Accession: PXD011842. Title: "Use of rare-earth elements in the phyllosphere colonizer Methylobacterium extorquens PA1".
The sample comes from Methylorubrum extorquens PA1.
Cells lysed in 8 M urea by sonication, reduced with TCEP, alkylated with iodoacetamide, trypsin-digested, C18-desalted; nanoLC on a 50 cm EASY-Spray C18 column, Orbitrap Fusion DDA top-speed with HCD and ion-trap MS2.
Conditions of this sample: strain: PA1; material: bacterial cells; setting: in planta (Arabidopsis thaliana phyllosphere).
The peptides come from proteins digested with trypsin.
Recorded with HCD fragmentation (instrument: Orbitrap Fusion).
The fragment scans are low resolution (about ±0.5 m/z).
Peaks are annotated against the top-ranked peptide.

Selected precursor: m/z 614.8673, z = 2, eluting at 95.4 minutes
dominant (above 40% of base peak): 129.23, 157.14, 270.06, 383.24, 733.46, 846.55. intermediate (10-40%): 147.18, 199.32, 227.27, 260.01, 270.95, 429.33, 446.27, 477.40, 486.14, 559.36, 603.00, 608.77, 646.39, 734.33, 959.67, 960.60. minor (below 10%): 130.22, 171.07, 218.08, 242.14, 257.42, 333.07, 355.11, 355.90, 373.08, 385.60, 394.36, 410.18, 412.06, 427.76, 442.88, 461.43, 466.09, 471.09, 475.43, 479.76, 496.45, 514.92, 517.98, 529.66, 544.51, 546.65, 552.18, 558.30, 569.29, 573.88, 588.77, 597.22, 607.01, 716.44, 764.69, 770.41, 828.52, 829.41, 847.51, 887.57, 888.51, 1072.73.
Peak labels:
b2 270.06
y8 846.55
b3 383.24
a1 129.23
y9 959.67
y5 559.36
y2 260.01
y9 isotope 960.60
y1 147.18
y10 1072.73
y8-18 828.52
y8 isotope 847.51
Putative peptide: RLLETGEVALK - confident, 98%
Modified residues: none | Theoretical neutral mass: 1227.7187 Da | Matched intensity: 38% | Protein match: AraC family transcriptional regulator (BK022_23445, A0A1S1NVV1) | Protein positions: 268-278 | Stretches of unproven order: E4-G6, E7-A9